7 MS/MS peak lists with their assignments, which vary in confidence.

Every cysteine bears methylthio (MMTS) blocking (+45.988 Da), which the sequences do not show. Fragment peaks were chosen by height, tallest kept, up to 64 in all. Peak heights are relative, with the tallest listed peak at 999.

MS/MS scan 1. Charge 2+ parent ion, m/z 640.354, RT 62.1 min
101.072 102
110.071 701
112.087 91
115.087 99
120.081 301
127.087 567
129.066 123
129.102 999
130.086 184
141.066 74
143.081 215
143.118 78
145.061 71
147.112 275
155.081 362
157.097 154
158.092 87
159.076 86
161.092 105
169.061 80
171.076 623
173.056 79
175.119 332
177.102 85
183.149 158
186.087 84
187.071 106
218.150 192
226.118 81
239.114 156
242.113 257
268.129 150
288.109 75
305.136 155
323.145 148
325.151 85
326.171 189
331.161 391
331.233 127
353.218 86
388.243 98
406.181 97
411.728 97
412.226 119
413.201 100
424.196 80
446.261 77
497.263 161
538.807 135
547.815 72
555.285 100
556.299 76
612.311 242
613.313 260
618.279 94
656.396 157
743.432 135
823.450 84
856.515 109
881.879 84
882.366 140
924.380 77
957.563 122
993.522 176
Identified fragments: Imm-Q = 101.07; Imm-H = 110.07; y1-H2O = 129.10; y1-NH3 = 130.09; y1 = 147.11; a2 = 158.09; b2-NH3 = 169.06; b2 = 186.09; y2 = 218.15; b3-H2O = 305.14; b3 = 323.15; internal PLD = 326.17; y3 = 331.23; b4-H2O = 406.18; internal SPLD = 413.20; b4 = 424.20; y4 = 446.26; y10-H2O^2+ = 538.81; y10^2+ = 547.82; y6 = 656.40; y7 = 743.43; y8 = 856.52; y9 = 957.56
Proposed sequence: GQHTISPLDLAK
Chance of being right: 99%
Formula: C56H94N16O18 | Calculated monoisotopic mass: 1278.6932 Da | Residues the ladder does not order: G1-Q2, P7-L8

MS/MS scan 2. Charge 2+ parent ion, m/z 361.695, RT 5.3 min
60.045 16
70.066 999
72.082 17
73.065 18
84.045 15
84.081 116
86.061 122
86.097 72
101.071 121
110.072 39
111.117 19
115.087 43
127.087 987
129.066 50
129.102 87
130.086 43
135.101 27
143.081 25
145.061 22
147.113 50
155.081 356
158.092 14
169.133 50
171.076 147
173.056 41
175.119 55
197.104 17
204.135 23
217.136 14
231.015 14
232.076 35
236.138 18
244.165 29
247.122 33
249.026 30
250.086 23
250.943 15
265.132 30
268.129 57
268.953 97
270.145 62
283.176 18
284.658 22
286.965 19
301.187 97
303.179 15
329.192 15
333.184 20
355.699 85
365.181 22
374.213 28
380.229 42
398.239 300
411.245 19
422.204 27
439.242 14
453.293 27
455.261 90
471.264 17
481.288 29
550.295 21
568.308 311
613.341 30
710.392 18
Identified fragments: Imm-P = 70.07; Imm-K-NH3 = 84.08; a2 = 127.09; y1-H2O = 129.10; y1-NH3 = 130.09; internal P(+15.99)G-CO = 143.08; y1 = 147.11; b2 = 155.08; internal P(+15.99)G = 171.08; y2 = 204.14; b3 = 268.13; y3-H2O = 283.18; y6^2+ = 284.66; y3 = 301.19; y7^2+ = 333.18; internal PP(+15.99)GP = 365.18; y4-H2O = 380.23; y4 = 398.24; b5 = 422.20; y5 = 455.26; y6 = 568.31
Proposed sequence: GPP(+15.99)GPPGK
Chance of being right: 75%

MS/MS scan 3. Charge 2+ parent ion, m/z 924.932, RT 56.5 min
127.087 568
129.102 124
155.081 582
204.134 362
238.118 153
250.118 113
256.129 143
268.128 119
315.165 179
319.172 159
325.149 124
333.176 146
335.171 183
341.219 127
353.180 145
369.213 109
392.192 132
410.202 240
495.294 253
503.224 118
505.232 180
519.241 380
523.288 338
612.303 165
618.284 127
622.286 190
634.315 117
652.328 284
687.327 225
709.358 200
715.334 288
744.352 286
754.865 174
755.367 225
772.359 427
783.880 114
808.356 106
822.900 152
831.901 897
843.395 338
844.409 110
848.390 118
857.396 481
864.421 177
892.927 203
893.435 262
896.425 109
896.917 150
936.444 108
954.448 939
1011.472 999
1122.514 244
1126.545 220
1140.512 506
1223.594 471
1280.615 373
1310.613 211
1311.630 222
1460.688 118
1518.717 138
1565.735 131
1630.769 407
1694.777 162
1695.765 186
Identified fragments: a2 = 127.09; b2 = 155.08; b3-H2O = 250.12; b3 = 268.13; y3 = 319.17; b4 = 325.15; y5 = 505.23; y13^2+ = 612.30; y6 = 618.28; y7 = 715.33; y8 = 772.36; y9 = 843.40; y19-CH4SO^2+ = 864.42; precursor-CH4SO^2+ = 892.93; precursor-CH4SO^2+ 13C = 893.44; y19^2+ = 896.43; y12 = 1126.55; y13 = 1223.59; y14 = 1280.62; y18-CH4SO = 1630.77; y18 = 1694.78
Proposed sequence: GPP(+15.99)GPM(+15.99)GPP(+15.99)GLAGPP(+15.99)GESGR
Chance of being right: 55%
Other candidates: GPP(+15.99)GP(+15.99)MGPP(+15.99)GLAGPP(+15.99)GESGR 20%
Localization is not certain.

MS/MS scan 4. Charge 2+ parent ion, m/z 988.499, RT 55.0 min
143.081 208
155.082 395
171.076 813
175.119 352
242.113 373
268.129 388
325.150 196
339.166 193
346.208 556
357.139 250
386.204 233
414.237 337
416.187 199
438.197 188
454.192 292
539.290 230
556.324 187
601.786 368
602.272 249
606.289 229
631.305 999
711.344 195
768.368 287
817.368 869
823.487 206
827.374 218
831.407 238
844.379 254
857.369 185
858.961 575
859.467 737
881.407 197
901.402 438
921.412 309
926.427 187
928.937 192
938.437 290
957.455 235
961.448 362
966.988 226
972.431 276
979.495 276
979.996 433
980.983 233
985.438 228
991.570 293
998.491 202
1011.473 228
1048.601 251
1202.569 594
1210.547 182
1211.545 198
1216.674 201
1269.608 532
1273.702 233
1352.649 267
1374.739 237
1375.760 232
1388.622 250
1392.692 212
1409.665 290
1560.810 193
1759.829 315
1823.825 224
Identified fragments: nothing assigned
Proposed sequence: unidentified

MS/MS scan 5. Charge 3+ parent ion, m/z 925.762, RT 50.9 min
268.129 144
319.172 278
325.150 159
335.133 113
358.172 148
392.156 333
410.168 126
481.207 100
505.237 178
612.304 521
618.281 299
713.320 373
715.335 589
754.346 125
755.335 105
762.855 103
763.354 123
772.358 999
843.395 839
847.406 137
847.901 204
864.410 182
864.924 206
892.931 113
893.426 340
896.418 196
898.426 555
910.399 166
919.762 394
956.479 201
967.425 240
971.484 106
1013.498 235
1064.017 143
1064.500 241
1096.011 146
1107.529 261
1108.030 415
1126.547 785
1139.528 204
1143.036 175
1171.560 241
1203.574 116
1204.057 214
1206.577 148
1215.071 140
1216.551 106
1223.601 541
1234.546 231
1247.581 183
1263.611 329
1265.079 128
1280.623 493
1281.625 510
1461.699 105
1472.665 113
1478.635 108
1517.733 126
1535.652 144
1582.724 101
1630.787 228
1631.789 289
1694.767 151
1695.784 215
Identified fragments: internal GPP(+15.99) = 268.13; y3 = 319.17; internal GPP(+15.99)G = 325.15; y7^2+ = 358.17; b5-NH3 = 410.17; b6-NH3 = 481.21; y5 = 505.24; y13^2+ = 612.30; y6 = 618.28; y7 = 715.34; y8-H2O = 754.35; y8-NH3 = 755.34; y16^2+ = 762.86; y16^2+ 13C = 763.35; y8 = 772.36; y9 = 843.40; y19^2+ = 896.42; b20^2+ = 910.40; precursor-H2O^3+ = 919.76; y10 = 956.48; b11-NH3 = 967.43; y11 = 1013.50; y23^2+ = 1096.01; y12 = 1126.55; y24^2+ = 1139.53; y13-NH3 = 1206.58; y13 = 1223.60; b14-NH3 = 1234.55; y14 = 1280.62; y14 13C = 1281.63; b16-NH3 = 1478.64; b17-NH3 = 1535.65; y18 = 1694.77; y18 13C = 1695.78
Proposed sequence: QGPSGASGERGPP(+15.99)GP(+15.99)MGPP(+15.99)GLAGPP(+15.99)GESGR
Chance of being right: 40%
Other candidates: QGPSGASGERGPP(+15.99)GPM(+15.99)GPP(+15.99)GLAGPP(+15.99)GESGR 30%
Localization is not certain.

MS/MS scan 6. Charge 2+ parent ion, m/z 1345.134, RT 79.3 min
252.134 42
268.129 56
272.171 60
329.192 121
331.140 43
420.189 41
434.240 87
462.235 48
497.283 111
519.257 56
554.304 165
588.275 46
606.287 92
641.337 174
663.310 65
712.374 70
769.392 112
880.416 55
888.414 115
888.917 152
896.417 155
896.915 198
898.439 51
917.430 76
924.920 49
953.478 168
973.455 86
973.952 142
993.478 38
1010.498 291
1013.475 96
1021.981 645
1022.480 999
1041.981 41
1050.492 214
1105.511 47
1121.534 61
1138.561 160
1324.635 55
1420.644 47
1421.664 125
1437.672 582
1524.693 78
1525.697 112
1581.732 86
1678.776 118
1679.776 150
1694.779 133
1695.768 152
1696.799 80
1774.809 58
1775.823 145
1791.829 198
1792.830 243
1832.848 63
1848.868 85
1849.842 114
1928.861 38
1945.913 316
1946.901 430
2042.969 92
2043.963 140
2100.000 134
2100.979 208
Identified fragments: internal GPP = 252.13; internal GPP(+15.99) = 268.13; y2 = 272.17; y3 = 329.19; b4-H2O = 331.14; a5 = 434.24; b5 = 462.24; y5 = 497.28; internal PPGPP(+15.99)G = 519.26; y6 = 554.30; y7 = 641.34; y8 = 712.37; y9 = 769.39; b10-H2O = 880.42; y20^2+ = 896.42; y20^2+ 13C = 896.92; b10 = 898.44; y21^2+ = 924.92; y11 = 953.48; y22^2+ = 973.46; y22^2+ 13C = 973.95; y12-NH3 = 993.48; y12 = 1010.50; y23-NH3^2+ = 1013.48; y23^2+ = 1021.98; y23^2+ 13C = 1022.48; y24-NH3^2+ = 1041.98; y24^2+ = 1050.49; y25-H2O^2+ = 1105.51; y13-NH3 = 1121.53; y13 = 1138.56; y15 = 1324.64; y16-NH3 = 1420.64; y16 = 1437.67; y17 = 1524.69; y17 13C = 1525.70; y18 = 1581.73; b18 = 1679.78; y19 = 1694.78; y19 13C = 1695.77; y20-NH3 = 1774.81; y20 = 1791.83; y20 13C = 1792.83; y21 = 1848.87; y22-NH3 = 1928.86; y22 = 1945.91; y22 13C = 1946.90; y23 = 2042.97; y23 13C = 2043.96; y24 = 2100.00
Proposed sequence: GFSGLQGPPGPP(+15.99)GSP(+15.99)GEQGPSGASGPAGPR
Chance of being right: 70%

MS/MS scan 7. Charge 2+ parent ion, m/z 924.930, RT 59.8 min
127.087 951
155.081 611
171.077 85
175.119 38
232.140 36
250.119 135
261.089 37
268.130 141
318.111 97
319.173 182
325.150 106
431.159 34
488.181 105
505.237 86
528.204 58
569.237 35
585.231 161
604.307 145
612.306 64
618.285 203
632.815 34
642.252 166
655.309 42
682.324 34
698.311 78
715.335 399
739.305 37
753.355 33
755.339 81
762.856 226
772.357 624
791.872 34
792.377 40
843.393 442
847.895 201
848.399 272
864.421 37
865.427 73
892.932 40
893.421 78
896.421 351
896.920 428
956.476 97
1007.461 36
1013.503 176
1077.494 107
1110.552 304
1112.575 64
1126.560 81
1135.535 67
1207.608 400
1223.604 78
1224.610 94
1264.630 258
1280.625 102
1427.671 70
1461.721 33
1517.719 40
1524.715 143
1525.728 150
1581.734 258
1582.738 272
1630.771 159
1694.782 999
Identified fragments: a2 = 127.09; b2 = 155.08; internal P(+15.99)G = 171.08; y1 = 175.12; y2 = 232.14; b3-H2O = 250.12; internal P(+15.99)M(+15.99) = 261.09; b3 = 268.13; internal GP(+15.99)M(+15.99) = 318.11; y3 = 319.17; b4 = 325.15; internal P(+15.99)GP(+15.99)M(+15.99) = 431.16; internal P(+15.99)GP(+15.99)M(+15.99)G = 488.18; y5 = 505.24; internal P(+15.99)M(+15.99)GPPG = 569.24; b6 = 585.23; y13^2+ = 604.31; y6 = 618.29; y14^2+ = 632.82; b7 = 642.25; y7-NH3 = 698.31; y7 = 715.34; b8 = 739.31; y8-NH3 = 755.34; y16^2+ = 762.86; y8 = 772.36; y9 = 843.39; y18^2+ = 847.90; y18^2+ 13C = 848.40; y19-CH4SO^2+ = 864.42; precursor-CH4SO^2+ = 892.93; y19^2+ = 896.42; y19^2+ 13C = 896.92; y10 = 956.48; y11 = 1013.50; b12 = 1077.49; y12 = 1110.55; y13 = 1207.61; y14 = 1264.63; b15-CH4SO = 1280.63; y16 = 1524.72; y16 13C = 1525.73; y17 = 1581.73; y17 13C = 1582.74; y18-CH4SO = 1630.77; y18 = 1694.78
Proposed sequence: GPP(+15.99)GP(+15.99)M(+15.99)GPPGLAGPP(+15.99)GESGR
Chance of being right: 75%

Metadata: Taxon: Homo sapiens. Conditions of this sample: material: nuclear extract of leukemia cells; treatment: IgG control pull-down; extract: BRD4 immunopurification, on-bead digest. Cleaved with trypsin. MS2 spectra: HCD, acquired on Q Exactive.